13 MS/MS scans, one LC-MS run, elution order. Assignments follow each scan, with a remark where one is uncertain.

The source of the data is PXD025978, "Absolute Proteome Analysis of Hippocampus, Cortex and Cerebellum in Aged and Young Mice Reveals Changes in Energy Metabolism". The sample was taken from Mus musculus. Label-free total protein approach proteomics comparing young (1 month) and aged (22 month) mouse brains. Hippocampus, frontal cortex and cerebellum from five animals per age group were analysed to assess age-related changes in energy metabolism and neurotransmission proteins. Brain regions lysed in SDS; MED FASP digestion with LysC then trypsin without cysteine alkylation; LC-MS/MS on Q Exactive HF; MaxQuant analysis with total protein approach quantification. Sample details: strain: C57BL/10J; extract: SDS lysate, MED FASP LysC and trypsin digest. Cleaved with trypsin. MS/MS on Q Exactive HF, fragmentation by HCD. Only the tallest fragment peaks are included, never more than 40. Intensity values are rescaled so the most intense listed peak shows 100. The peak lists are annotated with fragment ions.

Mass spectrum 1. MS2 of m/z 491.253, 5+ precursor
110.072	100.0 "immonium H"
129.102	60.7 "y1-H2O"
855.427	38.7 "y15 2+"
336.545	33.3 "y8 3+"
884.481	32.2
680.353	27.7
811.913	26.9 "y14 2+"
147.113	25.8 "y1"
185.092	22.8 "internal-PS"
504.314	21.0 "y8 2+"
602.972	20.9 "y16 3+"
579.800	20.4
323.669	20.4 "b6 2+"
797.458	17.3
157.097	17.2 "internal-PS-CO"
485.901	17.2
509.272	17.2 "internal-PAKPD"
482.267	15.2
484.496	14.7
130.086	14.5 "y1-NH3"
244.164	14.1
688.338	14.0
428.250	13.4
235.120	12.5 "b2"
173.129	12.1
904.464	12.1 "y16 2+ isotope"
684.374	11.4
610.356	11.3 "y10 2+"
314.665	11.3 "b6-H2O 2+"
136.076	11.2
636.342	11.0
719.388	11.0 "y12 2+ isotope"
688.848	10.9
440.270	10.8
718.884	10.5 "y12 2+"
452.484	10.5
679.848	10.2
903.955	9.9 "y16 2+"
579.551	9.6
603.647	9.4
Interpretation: HPAKPDPSGECNPDLRLRGHQK (90%)
PTMs: none

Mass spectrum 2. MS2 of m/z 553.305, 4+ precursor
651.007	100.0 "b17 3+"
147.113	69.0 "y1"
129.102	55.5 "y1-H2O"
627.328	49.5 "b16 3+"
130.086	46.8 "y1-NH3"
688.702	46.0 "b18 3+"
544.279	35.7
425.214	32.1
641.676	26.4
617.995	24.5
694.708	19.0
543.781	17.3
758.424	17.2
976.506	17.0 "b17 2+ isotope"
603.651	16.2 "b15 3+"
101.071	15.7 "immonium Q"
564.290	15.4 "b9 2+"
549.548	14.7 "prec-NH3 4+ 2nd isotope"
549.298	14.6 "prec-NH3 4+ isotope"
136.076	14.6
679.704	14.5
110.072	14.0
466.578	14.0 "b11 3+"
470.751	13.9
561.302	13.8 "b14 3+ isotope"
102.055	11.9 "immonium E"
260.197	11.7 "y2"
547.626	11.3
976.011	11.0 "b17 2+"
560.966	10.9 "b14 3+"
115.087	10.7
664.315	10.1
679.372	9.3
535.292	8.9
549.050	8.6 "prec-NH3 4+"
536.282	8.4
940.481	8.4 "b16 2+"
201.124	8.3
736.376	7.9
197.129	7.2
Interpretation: NRRLAQQMENRPSVQAALK (90%)
PTMs: none

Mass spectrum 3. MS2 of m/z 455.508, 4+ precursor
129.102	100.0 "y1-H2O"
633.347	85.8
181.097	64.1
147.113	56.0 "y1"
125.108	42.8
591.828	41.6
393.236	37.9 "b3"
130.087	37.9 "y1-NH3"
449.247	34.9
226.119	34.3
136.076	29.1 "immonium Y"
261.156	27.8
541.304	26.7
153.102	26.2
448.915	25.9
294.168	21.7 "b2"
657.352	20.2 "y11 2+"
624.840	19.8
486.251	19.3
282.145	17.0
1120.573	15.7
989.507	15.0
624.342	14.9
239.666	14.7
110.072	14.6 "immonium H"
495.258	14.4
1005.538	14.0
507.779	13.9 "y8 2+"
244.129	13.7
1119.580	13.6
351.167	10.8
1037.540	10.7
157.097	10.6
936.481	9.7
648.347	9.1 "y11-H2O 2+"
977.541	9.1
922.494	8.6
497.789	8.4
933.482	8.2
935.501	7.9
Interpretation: RHVIEAVYSRLNPHK (90%)
PTMs: none

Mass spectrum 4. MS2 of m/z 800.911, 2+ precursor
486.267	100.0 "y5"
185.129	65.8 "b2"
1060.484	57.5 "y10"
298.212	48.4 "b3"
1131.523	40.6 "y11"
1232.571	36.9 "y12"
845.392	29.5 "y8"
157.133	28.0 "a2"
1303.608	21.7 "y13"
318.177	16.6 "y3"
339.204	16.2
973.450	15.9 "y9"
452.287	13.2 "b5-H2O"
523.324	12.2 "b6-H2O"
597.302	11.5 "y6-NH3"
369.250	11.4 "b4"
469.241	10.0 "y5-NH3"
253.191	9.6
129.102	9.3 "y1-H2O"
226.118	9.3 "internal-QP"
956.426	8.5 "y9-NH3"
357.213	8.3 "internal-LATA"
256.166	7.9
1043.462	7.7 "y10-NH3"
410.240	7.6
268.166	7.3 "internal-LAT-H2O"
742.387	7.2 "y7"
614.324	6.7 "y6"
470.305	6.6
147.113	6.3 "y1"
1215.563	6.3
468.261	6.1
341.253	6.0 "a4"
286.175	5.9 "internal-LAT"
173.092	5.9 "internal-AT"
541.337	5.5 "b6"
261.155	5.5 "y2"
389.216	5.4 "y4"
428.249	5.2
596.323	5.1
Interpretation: ALLATASQCQQPAGNK (99%)
PTMs: none

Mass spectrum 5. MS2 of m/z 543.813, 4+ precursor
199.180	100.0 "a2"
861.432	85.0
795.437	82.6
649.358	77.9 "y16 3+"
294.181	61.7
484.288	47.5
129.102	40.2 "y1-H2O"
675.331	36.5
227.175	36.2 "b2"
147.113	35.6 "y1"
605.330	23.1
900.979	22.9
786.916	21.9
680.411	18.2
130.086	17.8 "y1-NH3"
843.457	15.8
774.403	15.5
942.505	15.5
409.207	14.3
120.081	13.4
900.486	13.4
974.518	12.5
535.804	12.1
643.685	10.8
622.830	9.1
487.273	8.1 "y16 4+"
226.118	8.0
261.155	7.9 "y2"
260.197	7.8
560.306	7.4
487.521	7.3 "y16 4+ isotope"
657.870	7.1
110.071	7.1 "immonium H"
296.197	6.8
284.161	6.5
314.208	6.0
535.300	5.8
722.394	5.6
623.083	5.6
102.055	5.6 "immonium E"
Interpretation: IIPRHLQLAIRNDEELNK (60%)

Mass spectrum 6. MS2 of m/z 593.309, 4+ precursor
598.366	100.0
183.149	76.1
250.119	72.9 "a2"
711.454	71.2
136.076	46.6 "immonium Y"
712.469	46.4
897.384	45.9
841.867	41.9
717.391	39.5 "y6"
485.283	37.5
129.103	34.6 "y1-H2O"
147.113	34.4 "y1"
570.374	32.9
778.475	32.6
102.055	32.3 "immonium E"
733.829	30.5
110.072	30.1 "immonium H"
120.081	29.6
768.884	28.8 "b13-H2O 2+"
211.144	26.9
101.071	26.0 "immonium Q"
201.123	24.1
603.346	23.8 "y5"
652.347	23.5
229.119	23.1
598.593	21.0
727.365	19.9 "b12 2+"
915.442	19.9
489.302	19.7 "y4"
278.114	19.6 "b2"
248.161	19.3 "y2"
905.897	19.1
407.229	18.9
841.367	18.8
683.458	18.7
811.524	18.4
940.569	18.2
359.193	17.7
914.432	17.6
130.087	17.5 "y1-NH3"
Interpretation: NYVEELNRHLNATVNNLQTK (90%)
PTMs: none
Likely co-fragmented peptide: RTVAGIIVEPIQSEGGDNHASDDFFRK, 5+, precursor 592.50. Ions: b5 485.28, b6 598.37, b7 711.45, y7 914.43

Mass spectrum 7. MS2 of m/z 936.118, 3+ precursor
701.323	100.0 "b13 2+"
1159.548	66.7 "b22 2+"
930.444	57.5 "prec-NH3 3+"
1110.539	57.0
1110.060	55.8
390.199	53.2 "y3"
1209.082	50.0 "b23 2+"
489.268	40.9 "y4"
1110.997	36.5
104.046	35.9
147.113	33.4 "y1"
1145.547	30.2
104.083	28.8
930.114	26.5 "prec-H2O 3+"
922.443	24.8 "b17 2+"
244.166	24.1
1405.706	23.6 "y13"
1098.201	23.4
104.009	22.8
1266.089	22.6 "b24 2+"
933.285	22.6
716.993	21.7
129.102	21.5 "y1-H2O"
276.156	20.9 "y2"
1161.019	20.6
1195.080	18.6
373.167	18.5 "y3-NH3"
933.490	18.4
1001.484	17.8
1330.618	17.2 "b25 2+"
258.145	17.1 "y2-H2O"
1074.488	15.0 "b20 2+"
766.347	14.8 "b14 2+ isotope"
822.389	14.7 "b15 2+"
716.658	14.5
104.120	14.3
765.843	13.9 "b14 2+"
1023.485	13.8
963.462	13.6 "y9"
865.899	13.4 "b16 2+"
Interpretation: [Acetyl]-AGRTMQAARCPTDELSLSNCAVVNEK (90%)
PTMs: acetylation on the N-terminus

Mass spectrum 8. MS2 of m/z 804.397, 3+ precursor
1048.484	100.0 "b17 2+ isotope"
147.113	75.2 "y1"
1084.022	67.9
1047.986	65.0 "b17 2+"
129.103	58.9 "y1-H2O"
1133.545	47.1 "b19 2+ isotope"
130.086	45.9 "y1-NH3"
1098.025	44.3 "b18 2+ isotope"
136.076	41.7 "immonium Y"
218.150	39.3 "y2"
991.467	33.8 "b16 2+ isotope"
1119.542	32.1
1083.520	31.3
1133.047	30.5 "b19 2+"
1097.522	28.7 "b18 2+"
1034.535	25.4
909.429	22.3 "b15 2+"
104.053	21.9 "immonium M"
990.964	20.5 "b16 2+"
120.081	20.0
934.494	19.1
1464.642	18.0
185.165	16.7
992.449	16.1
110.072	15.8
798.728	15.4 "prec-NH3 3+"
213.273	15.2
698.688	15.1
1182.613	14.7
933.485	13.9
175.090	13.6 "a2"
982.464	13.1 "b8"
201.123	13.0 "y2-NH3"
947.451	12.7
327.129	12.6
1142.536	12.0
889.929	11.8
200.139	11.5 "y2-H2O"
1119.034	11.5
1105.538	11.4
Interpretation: MADMYTRLMASRQYVYNVAK (90%)
PTMs: none

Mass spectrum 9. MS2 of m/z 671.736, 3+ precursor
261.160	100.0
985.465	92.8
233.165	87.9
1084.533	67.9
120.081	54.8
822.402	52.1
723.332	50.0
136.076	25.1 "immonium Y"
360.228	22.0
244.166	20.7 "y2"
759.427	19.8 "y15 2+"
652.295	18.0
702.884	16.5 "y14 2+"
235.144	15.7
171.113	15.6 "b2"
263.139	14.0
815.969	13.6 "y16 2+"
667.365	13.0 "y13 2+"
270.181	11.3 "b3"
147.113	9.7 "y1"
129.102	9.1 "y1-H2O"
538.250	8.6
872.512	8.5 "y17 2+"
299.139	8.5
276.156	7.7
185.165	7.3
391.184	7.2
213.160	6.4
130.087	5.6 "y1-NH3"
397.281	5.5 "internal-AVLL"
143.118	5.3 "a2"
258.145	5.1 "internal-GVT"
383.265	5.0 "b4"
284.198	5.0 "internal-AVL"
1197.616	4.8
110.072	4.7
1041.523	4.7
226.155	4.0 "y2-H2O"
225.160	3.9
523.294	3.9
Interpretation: VAVLLLAGGQGTRLGVTYPK (90%)
PTMs: none

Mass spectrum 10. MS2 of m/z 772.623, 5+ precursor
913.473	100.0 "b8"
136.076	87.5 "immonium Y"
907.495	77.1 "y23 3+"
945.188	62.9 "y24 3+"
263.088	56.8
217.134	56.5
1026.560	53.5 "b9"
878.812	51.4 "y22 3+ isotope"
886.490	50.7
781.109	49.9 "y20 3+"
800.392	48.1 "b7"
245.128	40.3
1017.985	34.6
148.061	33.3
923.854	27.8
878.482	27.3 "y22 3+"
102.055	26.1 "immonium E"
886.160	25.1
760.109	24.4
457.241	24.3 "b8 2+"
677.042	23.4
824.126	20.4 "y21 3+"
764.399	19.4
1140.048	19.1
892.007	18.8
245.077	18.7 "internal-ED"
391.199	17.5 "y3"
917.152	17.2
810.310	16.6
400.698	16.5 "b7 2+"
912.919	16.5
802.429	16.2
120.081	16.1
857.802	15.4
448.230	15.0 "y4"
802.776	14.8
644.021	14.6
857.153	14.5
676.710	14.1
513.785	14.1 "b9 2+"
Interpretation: TLRGQEDLILSYEPVTRQEINYTRPVIILGPM[Oxidation]K (90%)
PTMs: oxidation on M32

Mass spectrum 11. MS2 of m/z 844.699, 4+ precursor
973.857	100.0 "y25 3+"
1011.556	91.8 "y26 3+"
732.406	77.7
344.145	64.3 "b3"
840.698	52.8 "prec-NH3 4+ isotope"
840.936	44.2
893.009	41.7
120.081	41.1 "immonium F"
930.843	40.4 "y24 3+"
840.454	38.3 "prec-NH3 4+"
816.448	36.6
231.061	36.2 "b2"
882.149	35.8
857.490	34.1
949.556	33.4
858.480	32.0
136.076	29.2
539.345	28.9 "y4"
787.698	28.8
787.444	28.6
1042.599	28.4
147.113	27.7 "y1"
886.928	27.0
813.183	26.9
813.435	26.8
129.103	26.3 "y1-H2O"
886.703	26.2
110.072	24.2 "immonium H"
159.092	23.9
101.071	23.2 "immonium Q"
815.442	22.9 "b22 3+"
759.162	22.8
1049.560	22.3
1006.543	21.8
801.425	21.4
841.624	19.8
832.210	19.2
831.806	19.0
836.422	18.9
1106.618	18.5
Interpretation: DDIIEFAHRVSGALIRPLPSQQMFDHVRK (90%)
PTMs: none

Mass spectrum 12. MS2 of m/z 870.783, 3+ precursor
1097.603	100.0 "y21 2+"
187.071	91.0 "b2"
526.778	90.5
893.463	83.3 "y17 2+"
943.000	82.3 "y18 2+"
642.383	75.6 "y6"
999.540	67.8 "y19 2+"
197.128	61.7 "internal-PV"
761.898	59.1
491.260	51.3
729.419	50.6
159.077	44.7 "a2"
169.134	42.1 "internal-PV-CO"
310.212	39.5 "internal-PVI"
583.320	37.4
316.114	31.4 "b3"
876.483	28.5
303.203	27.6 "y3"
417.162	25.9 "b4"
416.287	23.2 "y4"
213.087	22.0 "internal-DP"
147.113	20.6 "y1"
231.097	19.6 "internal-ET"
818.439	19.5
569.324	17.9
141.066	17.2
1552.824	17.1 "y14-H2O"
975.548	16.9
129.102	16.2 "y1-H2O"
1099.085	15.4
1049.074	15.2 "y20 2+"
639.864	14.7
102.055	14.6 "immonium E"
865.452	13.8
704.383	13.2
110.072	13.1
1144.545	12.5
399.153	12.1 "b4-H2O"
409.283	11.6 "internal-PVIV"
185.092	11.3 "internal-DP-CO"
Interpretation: GEETPVIVGSALCALEQRDPELGVK (90%)
PTMs: none

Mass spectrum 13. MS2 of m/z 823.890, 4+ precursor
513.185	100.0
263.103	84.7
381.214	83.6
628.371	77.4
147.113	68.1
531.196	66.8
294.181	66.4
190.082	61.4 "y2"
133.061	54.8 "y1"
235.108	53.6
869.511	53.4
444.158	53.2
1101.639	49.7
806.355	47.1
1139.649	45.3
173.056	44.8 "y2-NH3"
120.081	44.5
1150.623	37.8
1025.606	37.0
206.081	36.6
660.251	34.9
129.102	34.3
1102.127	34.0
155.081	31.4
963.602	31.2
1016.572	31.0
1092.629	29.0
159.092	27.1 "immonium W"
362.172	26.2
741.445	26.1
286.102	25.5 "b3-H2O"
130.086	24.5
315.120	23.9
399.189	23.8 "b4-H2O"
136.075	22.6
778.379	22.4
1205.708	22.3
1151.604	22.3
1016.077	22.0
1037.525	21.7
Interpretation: DSTLIMQLLRDNLTLWTSDQQDEEAGEGN (60%)